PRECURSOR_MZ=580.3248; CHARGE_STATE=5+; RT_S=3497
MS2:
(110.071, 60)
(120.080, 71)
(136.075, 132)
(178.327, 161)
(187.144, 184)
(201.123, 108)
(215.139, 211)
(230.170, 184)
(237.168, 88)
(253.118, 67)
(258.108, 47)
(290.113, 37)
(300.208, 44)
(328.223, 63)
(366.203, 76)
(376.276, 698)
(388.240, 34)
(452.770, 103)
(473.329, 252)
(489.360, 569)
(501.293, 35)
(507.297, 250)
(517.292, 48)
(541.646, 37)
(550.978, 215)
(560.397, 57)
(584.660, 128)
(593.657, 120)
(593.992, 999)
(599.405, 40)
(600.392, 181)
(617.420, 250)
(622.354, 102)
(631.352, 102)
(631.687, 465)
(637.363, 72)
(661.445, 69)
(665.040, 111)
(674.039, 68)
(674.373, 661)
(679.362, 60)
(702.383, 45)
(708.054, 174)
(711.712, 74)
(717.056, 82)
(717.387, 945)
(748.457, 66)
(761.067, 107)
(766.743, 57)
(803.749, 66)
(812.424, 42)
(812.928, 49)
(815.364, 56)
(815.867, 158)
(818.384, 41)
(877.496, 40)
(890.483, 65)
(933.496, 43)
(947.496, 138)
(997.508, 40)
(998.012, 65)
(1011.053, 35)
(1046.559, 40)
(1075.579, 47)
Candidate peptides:
1) [TMT6plex]-AMK[TMT6plex]DEEK[TMT6plex]MELQEMQLK[TMT6plex] | about even, 50%
2) [TMT6plex]-AMK[TMT6plex]DEEK[TMT6plex]MEIQEMQLK[TMT6plex] | about even, 50%
Observed mass: 2896.588 Da
Ion assignments for the first candidate: 593.992: b9(3+), 717.387: b12(3+), 376.276: y1, 674.373: b11(3+), 489.360: y2, 631.687: b10(3+), 507.297: b7(3+), 617.420: y3, 550.978: b8(3+), 230.170: tag ion, 600.392: y3-NH3, 761.067: b13(3+), 452.770: b4(2+), 622.354: y11(3+), 748.457: y4, 803.749: b14(3+), 890.483: b9(2+), 517.292: b5(2+), 1075.579: b12(2+), 258.108: internal-QE, 877.496: y5, 599.405: y3-H2O, 1011.053: b11(2+)

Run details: Organism: Homo sapiens. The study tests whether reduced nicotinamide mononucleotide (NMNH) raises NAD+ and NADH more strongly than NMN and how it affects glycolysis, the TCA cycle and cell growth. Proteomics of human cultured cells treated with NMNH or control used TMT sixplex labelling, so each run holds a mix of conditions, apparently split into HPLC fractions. Cleavage enzyme: trypsin. Acquisition details: instrument Orbitrap Fusion Lumos, fragmentation HCD.